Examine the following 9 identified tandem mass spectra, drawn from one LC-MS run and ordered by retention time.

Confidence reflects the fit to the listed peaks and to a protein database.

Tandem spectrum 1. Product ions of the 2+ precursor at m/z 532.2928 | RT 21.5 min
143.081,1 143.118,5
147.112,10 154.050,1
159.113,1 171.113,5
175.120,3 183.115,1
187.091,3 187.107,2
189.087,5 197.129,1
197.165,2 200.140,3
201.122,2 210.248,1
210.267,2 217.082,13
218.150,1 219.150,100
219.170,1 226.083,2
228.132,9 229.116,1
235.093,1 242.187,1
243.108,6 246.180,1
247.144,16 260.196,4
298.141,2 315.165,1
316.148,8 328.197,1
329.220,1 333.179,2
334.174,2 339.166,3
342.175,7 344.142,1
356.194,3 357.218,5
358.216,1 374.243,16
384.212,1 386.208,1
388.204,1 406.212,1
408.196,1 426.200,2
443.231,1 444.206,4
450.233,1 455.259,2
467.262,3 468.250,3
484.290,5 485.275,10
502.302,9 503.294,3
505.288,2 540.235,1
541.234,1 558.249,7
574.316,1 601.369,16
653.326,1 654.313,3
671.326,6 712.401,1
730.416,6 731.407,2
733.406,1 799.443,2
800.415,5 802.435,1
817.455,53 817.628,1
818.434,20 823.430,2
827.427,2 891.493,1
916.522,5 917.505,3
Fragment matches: 147.112 is y1 +K, 260.196 is y2 +L, 374.243 is y3 +N, 502.302 is y4 +Q, 601.369 is y5 +V, 730.416 is y6 +E, 817.455 is y7 +S, 916.522 is y8 +V, 247.144 is b2 +FV, 334.174 is b3 +S, 242.187 is y2-H2O, 357.218 is y3-NH3, 484.290 is y4-H2O, 485.275 is y4-NH3, 712.401 is y6-H2O, 799.443 is y7-H2O, 800.415 is y7-NH3, 219.150 is a2, 159.113 is int(VS-CO), 187.107 is int(VS), 189.087 is int(SE-CO), 217.082 is int(SE), 243.108 is int(QN), 356.194 is int(QNL)
Putative peptide: FVSEVQNLK
Confidence in the match: secure

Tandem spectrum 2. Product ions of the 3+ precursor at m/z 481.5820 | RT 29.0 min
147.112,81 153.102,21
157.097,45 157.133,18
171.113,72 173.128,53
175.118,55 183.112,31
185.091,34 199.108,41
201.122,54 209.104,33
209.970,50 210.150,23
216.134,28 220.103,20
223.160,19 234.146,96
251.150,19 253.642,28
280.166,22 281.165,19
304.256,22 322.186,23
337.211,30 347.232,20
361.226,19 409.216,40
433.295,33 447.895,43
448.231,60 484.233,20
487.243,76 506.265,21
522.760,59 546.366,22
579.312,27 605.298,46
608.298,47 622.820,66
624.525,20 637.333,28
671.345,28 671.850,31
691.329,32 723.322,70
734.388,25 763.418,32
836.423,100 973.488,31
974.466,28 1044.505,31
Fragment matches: 147.112 is y1 +K, 234.146 is y2 +S, 347.232 is y3 +L, 608.298 is y5 +TC(cam), 723.322 is y6 +D, 836.423 is y7 +L, 973.488 is y8 +H, 487.243 is y8^2, 1044.505 is y9 +A, 522.760 is y9^2, 579.312 is y10^2 +L, 622.820 is y11^2 +S, 671.345 is y12^2 +P, 199.108 is b2 +TP, 605.298 is b11^2, 216.134 is y2-H2O, 409.216 is b8-H2O^2, 171.113 is a2, 157.097 is int(PS-CO), 173.128 is int(SL-CO), 183.112 is int(SL-H2O), 185.091 is int(PS), 201.122 is int(SL), 209.104 is int(AH), 251.150 is int(HL), 322.186 is int(LAH), 671.850 is y12^2+i
Putative peptide: TPSLAHLDTC(cam)LSK
Confidence in the match: secure

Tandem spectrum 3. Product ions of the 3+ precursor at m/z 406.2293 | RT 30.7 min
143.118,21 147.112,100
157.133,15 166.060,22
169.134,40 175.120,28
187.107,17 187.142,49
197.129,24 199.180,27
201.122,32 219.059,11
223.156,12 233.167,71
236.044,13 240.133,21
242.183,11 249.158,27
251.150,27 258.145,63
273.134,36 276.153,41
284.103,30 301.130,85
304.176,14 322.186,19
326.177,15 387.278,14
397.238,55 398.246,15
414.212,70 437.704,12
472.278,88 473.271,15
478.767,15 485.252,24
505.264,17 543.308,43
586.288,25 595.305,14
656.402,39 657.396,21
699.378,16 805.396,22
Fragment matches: 147.112 is y1 +K, 276.153 is y2 +E, 472.278 is y4 +PV, 543.308 is y5 +A, 656.402 is y6 +L, 397.238 is y7^2 +H, 478.767 is y8^2 +Y, 258.145 is y2-H2O, 233.167 is a2, 322.186 is int(HLA), 485.252 is int(YHLA)
Putative peptide: FIYHLAPVEK
Confidence in the match: secure

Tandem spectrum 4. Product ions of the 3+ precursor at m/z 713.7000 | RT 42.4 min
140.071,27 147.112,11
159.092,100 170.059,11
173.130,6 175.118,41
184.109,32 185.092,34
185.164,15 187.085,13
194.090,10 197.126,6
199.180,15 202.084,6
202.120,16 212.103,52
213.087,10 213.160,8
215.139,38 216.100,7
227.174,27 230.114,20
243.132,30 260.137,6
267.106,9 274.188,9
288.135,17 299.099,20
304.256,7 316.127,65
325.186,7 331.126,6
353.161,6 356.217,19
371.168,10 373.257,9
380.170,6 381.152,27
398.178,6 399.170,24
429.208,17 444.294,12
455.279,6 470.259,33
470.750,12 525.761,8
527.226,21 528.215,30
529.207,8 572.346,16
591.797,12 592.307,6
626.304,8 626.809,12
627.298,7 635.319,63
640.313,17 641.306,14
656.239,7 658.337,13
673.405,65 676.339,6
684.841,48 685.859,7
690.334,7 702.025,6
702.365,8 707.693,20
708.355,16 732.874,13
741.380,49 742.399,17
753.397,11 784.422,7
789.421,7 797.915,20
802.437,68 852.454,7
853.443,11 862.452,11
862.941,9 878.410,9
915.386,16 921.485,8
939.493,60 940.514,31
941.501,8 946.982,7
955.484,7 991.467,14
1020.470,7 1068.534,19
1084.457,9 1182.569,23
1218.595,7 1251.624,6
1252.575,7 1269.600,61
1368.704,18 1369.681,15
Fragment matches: 175.118 is y1 +R, 274.188 is y2 +V, 373.257 is y3 +V, 444.294 is y4 +A, 572.346 is y5 +Q, 673.405 is y6 +T, 802.437 is y7 +E, 939.493 is y8 +H, 470.259 is y8^2, 1068.534 is y9 +E, 1182.569 is y10 +N, 591.797 is y10^2, 1269.600 is y11 +S, 635.319 is y11^2, 1368.704 is y12 +V, 684.841 is y12^2, 741.380 is y13^2 +L, 862.452 is y15^2 +EI, 955.484 is y16^2 +W, 230.114 is b2 +QT, 784.422 is y7-H2O, 921.485 is y8-H2O, 525.761 is y9-H2O^2, 1251.624 is y11-H2O, 1252.575 is y11-NH3, 626.304 is y11-H2O^2, 626.809 is y11-NH3^2, 676.339 is y12-NH3^2, 732.874 is y13-NH3^2, 789.421 is y14-NH3^2, 946.982 is y16-NH3^2, 212.103 is b2-H2O, 213.087 is b2-NH3, 398.178 is b3-H2O, 399.170 is b3-NH3, 527.226 is b4-H2O, 528.215 is b4-NH3, 640.313 is b5-H2O, 753.397 is b6-H2O, 852.454 is b7-H2O, 853.443 is b7-NH3, 202.120 is a2, 707.693 is precursor-H2O^3, 185.164 is int(LV-CO), 199.180 is int(IL-CO), 213.160 is int(LV), 215.139 is int(EI-CO), 227.174 is int(IL), 243.132 is int(EI), 260.137 is int(TW-CO), 267.106 is int(EH), 288.135 is int(TW), 316.127 is int(WE), 331.126 is int(SNE), 356.217 is int(EIL), 381.152 is int(NEH), 159.092 is immonium W
Putative peptide: QTWEILVSNEHETQAVVR
Confidence in the match: secure

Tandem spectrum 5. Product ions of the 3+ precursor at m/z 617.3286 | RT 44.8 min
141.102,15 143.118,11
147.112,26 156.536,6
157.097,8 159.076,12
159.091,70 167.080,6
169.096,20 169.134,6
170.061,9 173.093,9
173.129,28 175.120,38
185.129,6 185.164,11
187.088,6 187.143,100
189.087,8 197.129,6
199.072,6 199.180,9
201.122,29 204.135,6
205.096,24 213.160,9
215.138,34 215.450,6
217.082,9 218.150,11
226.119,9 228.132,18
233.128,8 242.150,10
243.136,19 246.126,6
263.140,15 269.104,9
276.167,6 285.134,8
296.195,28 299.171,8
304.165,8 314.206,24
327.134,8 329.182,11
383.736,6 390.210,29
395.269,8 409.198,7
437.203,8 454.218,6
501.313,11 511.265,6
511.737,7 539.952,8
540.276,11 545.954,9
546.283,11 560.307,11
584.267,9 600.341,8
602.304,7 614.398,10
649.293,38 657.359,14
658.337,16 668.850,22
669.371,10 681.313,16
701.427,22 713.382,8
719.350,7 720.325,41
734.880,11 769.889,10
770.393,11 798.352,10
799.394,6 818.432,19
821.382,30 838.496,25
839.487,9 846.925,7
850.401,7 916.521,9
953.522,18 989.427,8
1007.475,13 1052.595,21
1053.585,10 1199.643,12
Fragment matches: 175.120 is y1 +R, 501.313 is y4 +QVV, 614.398 is y5 +L, 701.427 is y6 +S, 838.496 is y7 +H, 953.522 is y8 +D, 1052.595 is y9 +V, 1199.643 is y10 +F, 600.341 is y10^2, 668.850 is y11^2 +H, 769.889 is y13^2 +AM, 818.432 is y14^2 +P, 545.954 is y14^3, 215.138 is b2 +TL, 197.129 is b2-H2O, 187.143 is a2, 329.182 is int(SLQ), 584.267 is int(PAMHF), 770.393 is y13^2+i
Putative peptide: TLPAMHFVDHSLQVVR
Confidence in the match: secure

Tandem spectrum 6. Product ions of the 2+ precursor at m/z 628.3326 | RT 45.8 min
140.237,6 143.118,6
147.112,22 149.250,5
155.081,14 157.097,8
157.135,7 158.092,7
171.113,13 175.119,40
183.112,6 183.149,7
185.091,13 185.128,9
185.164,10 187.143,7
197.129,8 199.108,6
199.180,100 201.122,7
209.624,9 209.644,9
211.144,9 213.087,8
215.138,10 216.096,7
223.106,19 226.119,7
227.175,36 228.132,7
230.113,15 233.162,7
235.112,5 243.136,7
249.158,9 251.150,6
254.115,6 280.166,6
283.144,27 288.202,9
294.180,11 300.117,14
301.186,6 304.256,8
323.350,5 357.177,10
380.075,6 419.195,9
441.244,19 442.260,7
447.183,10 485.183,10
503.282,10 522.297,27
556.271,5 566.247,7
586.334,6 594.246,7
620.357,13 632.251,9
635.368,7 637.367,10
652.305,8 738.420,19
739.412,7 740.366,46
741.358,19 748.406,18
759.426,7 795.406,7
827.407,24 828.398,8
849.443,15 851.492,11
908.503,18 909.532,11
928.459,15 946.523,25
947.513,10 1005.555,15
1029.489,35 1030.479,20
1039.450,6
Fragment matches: 147.112 is y1 +K, 294.180 is y2 +F, 441.244 is y3 +F, 556.271 is y4 +D, 740.366 is y6 +PS, 827.407 is y7 +S, 928.459 is y8 +T, 1029.489 is y9 +T, 227.175 is b2 +IL, 199.180 is a2, 300.117 is int(PSD)
Putative peptide: ILTTSPSDFFK
Confidence in the match: secure

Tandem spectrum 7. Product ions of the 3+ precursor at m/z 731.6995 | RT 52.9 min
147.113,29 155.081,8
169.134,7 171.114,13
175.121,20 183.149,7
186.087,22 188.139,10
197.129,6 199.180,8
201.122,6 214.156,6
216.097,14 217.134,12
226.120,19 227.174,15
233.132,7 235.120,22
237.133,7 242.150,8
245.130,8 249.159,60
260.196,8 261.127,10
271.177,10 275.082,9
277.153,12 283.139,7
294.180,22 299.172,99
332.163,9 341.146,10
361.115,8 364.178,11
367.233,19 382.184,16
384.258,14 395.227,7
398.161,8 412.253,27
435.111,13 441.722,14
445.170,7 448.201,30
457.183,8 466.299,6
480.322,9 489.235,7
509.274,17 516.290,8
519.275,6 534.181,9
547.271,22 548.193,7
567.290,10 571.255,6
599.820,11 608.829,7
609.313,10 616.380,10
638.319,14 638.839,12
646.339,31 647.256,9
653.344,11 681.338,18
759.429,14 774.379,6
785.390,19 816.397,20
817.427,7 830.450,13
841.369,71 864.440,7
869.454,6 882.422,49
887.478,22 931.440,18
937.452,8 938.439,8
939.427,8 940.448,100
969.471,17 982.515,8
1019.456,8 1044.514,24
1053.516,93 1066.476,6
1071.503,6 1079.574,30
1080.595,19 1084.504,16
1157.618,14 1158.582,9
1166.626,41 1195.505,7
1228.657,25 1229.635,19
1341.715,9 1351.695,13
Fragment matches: 175.121 is y1 +R, 516.290 is y4 +NQV, 653.344 is y5 +H, 816.397 is y6 +Y, 931.440 is y7 +D, 1044.514 is y8 +L, 1157.618 is y9 +I, 1228.657 is y10 +A, 1341.715 is y11 +I, 277.153 is b2 +YI, 785.390 is y13-H2O^2, 1019.456 is b9-NH3, 249.159 is a2
Putative peptide: YISQNDMIAILDYHNQVR
Confidence in the match: probable
Another precursor seems to contribute: YFHVVIAGPQDSPFEGGTFK (3+), giving 147.113 is y1, 294.180 is y2, 395.227 is y3, 448.201 is b3, 509.274 is y5, 830.450 is b7, 887.478 is b8, 969.471 is y9

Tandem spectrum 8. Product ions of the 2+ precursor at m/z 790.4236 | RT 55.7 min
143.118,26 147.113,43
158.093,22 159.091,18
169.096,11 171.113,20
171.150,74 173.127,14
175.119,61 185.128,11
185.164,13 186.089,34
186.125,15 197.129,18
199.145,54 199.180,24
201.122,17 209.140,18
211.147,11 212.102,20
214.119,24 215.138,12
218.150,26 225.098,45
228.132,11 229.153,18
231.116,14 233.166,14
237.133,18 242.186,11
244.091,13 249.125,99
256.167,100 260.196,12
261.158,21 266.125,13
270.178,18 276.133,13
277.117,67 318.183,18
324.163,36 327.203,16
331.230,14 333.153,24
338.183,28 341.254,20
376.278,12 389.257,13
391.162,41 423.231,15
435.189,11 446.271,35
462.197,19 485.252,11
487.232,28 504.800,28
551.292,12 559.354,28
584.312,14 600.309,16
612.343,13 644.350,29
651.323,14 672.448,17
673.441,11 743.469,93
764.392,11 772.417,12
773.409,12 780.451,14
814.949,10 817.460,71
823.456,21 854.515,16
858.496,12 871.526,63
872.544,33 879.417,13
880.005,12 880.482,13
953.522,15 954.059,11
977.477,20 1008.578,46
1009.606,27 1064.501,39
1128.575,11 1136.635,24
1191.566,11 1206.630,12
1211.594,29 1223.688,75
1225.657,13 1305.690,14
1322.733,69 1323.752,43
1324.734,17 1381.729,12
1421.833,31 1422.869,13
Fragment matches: 147.113 is y1 +K, 218.150 is y2 +A, 331.230 is y3 +I, 817.460 is y7, 977.477 is y8 +C(cam), 1064.501 is y9 +S, 1211.594 is y10 +F, 199.145 is b2 +VV, 256.167 is b3 +G, 201.122 is y2-NH3, 171.150 is a2
Putative peptide: VVGLFSC(cam)PNFQIAK
Confidence in the match: probable

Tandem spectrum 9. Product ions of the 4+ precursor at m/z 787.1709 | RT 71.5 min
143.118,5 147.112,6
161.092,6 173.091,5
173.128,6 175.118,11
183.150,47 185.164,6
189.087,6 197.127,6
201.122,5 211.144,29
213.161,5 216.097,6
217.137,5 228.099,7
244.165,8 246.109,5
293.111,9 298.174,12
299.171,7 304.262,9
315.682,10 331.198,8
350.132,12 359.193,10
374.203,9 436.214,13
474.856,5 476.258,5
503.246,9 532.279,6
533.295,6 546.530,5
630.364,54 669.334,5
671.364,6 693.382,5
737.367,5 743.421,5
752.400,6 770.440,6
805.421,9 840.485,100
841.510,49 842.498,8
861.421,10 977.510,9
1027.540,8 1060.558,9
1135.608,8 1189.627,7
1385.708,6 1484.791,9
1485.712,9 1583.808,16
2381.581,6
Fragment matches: 175.118 is y1 +R, 533.295 is y5, 630.364 is y6 +P, 315.682 is y6^2, 840.485 is y8 +PL, 1060.558 is y10 +GY, 1189.627 is y11 +E, 189.087 is b2 +TS, 246.109 is b3 +G, 359.193 is b4 +L, 1135.608 is b12, 1385.708 is b14 +SY, 1484.791 is b15 +V, 228.099 is b3-H2O, 161.092 is a2, 331.198 is a4, 298.174 is int(LPS), 350.132 is int(YEG), 503.246 is int(PIYE)
Putative peptide: TSGLVVEVGHGVSYVVPIYEGYPLPSITGR
Confidence in the match: probable

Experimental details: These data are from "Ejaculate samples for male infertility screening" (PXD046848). The sample was taken from Homo sapiens. Conditions of this sample: material: spermatozoa; clinical group: healthy normozoospermic fertile. The digestion used trypsin. Mass spectrometer: Q Exactive HF.